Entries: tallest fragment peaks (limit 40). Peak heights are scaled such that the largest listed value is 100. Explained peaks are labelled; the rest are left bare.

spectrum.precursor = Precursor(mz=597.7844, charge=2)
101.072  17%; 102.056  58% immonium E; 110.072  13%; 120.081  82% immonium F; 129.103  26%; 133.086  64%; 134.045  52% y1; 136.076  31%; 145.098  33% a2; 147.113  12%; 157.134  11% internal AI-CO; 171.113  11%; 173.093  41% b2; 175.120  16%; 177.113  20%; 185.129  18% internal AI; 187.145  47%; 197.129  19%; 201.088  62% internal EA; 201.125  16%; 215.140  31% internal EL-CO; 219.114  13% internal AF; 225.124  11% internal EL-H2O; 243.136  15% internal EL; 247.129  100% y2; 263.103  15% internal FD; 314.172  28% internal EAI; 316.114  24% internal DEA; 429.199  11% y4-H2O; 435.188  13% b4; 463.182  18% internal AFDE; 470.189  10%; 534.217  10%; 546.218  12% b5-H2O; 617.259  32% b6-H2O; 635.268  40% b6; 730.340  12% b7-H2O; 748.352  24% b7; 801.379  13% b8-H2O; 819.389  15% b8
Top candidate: TAFDEAIAELD, almost certain, 99%
Molecular formula: C52H79N11O21
Calculated mass: 1193.5452 Da
Precursor error: +7.6 ppm
Share of listed intensity explained: 72%
Bonds covered: 7 of 10
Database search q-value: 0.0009
Measured neutral mass: 1193.554 Da
Specificity: one end was not made by the enzyme
Order not fixed by the main ion series: T1-A2, F3-D4, E5-A6

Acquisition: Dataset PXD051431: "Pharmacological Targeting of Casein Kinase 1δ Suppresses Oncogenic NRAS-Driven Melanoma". Sample organism: Homo sapiens. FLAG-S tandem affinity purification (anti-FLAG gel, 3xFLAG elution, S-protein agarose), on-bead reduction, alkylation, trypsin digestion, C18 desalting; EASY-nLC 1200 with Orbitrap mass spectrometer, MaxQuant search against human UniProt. Conditions of this sample: strain: SK-MEL-103; material: cells; treatment: bait: FLAG-S-NRAS Q61R; extract: tandem affinity purification (anti-FLAG then S-protein). Digestion was done with trypsin. Spectra were recorded on Q Exactive using HCD fragmentation.